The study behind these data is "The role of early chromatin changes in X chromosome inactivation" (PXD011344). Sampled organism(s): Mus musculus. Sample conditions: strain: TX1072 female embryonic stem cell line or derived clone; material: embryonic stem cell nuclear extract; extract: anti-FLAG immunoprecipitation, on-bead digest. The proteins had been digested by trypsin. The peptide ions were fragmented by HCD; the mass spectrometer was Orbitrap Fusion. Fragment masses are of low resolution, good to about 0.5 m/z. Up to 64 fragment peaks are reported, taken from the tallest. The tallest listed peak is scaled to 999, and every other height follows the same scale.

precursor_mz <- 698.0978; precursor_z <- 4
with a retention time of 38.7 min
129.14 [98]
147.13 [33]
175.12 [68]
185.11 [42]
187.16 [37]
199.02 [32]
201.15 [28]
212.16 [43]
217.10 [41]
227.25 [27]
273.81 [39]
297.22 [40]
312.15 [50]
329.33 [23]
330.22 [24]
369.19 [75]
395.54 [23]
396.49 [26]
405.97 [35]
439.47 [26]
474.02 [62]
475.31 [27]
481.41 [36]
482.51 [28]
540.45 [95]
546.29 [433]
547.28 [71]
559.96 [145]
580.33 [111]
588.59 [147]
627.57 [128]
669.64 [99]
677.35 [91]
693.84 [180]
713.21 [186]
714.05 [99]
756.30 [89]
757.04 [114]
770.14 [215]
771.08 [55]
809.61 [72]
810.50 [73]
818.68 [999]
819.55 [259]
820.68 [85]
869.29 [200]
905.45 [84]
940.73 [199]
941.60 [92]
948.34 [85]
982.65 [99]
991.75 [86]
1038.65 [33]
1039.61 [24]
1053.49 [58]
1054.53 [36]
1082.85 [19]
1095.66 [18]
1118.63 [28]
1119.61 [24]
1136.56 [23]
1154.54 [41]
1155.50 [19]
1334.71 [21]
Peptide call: KMNTTTMSSATPNSSIRPVFGGSVYR
Chance of being right: 0.99
Lower-ranked matches: none found
PTMs: none; Formula: C118H193N35O39S2; Theoretical neutral mass: 2788.3636 Da; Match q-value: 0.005; Taxon: Mus musculus; Observed mass: 2788.362 Da
Ions assigned: 175.12 y1, 475.31 b4, 546.29 y15+++, 669.64 y12++, 677.35 b6, 693.84 p-H2O++++, 713.21 y13++, 756.30 b22+++, 770.14 y14++, 809.61 y15-H2O++, 818.68 y15++, 869.29 y16++, 948.34 y18++, 982.65 y19-H2O++ or b9, 991.75 y19++, 1053.49 b10, 1054.53 b10 isotope, 1136.56 b11-H2O, 1154.54 b11, 1155.50 b11 isotope